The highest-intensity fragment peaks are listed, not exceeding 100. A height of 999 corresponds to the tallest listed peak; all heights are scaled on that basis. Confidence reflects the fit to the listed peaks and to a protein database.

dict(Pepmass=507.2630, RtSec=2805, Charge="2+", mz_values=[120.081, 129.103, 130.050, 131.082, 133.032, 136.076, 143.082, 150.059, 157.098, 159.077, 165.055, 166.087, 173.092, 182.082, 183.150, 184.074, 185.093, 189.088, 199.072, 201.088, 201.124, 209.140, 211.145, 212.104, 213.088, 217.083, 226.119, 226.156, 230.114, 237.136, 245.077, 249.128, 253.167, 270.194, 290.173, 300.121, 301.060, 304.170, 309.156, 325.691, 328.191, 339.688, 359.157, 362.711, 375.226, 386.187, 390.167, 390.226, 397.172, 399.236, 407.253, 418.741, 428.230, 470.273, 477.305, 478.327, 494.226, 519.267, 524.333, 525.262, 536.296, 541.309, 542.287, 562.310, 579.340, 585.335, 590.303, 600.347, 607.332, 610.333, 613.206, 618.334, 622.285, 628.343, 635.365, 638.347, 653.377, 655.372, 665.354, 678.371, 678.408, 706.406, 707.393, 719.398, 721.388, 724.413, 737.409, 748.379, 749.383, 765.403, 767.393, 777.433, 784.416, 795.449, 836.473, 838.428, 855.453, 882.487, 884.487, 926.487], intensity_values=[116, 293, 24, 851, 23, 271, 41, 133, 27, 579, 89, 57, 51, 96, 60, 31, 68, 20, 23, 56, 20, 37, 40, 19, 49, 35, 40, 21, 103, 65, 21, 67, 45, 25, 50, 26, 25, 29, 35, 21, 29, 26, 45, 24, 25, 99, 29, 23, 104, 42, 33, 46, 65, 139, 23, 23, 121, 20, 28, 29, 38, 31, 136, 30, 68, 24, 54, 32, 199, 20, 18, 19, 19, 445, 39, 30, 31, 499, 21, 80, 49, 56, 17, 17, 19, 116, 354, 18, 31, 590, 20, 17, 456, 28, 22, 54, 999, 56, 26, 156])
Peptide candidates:
#1 SAAELRHVM [firm, 99%]
Modified residues: none; Calculated mass: 1012.5124 Da; Error: -0.9 ppm; Intensity explained: 66%; Order not fixed by the main ion series: none
Fragment assignments: y7 = 855.453 | a2 = 131.082 | b7 = 765.403 | b2 = 159.077 | y5 = 655.372 | y6 = 784.416 | b6 = 628.343 | a7 = 737.409 | y8 = 926.487 | int. AELR = 470.273 | y4 = 542.287 | y1 = 150.059 | b3 = 230.114 | y3 = 386.187 | y2 = 249.128 | int. HV = 237.136 | y7 2+ = 428.230 | int. AE = 201.088 | y7-NH3 = 838.428 | int. AE-CO = 173.092 | b4 = 359.157 | int. ELR = 399.236 | int. AA = 143.082 | int. ELRH = 536.296 | int. HV-CO = 209.140 | int. LRH = 407.253 | a6 = 600.347 | y5-NH3 = 638.347 | y4-NH3 = 525.262 | y5 2+ = 328.191 | int. LR = 270.194 | b6-H2O = 610.333 | y6-NH3 = 767.393 | b3-H2O = 212.104 | b7-NH3 = 748.379

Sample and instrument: This sample is of Homo sapiens origin. The workflow contained no protease digestion step. Measured on orbitrap.